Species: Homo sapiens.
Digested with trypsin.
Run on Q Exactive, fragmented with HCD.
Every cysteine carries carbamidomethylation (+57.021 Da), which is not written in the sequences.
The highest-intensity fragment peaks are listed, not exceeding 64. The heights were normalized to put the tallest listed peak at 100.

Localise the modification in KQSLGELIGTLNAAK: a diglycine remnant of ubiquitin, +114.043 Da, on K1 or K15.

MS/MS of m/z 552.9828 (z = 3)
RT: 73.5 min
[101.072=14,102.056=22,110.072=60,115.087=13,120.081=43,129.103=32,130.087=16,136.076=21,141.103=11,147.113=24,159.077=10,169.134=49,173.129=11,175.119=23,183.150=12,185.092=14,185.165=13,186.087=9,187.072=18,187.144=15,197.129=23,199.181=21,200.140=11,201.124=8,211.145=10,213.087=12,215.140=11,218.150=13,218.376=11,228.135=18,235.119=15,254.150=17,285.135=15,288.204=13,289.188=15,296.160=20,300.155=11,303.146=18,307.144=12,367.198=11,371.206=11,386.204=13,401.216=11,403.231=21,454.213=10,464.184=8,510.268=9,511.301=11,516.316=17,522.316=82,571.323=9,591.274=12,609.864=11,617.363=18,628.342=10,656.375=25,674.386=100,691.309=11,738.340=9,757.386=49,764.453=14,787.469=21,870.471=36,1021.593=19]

Checked against y7+ at 674.386, b6+ at 757.386 and b7+ at 870.471: K1 fits, no fit for K15. K1 bears the modification, and the peptide is K[GG]QSLGELIGTLNAAK.

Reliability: 99%
Matched peaks: 101.072 is immonium Q | 102.056 is immonium E | 129.103 is y1-H2O+ | 130.087 is y1-NH3+ | 147.113 is y1+ | 200.140 is y2-H2O+ | 201.124 is y2-NH3+ | 218.150 is y2+ | 289.188 is y3+ | 300.155 is LGE internal | 371.206 is b2+ | 386.204 is y4-NH3+ | 403.231 is y4+ | 516.316 is y5+ | 571.323 is b4+ | 617.363 is y6+ | 628.342 is b5+ | 656.375 is y7-H2O+ | 674.386 is y7+ | 757.386 is b6+ | 787.469 is y8+ | 870.471 is b7+